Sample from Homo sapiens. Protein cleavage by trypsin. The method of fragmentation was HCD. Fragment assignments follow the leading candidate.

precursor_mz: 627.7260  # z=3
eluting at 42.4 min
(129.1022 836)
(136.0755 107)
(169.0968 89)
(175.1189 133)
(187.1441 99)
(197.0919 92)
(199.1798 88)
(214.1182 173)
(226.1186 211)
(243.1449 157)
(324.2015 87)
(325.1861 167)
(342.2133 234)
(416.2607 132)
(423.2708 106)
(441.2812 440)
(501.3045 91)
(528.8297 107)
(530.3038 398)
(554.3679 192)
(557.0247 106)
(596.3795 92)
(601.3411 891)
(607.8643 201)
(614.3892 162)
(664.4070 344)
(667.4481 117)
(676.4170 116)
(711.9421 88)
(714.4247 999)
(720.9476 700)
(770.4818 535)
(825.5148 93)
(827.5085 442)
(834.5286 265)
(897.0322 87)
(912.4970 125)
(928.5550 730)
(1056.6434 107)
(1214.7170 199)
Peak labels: [(175.1189, "y1"), (197.0919, "b2-17"), (214.1182, "b2"), (243.1449, "int(NK)"), (324.2015, "b3-18"), (325.1861, "b3-17"), (342.2133, "b3"), (416.2607, "y4"), (423.2708, "b4-18"), (441.2812, "b4"), (528.8297, "y10(2+)"), (530.3038, "y5"), (554.3679, "b5"), (601.3411, "y6"), (607.8643, "y12(2+)"), (664.4070, "y13(2+)"), (667.4481, "b6"), (711.9421, "y14-18(2+)"), (714.4247, "y7"), (720.9476, "y14(2+)"), (770.4818, "y15(2+)"), (825.5148, "b8"), (827.5085, "y8"), (834.5286, "y16(2+)"), (928.5550, "y9"), (1056.6434, "y10"), (1214.7170, "y12")]
Suggested sequence: VNKVIIGTKTILANGALR
ID confidence: very strong
PTMs: none
Error: -0.5 ppm
Explained intensity: 79%
Precursor neutral mass: 1880.156 Da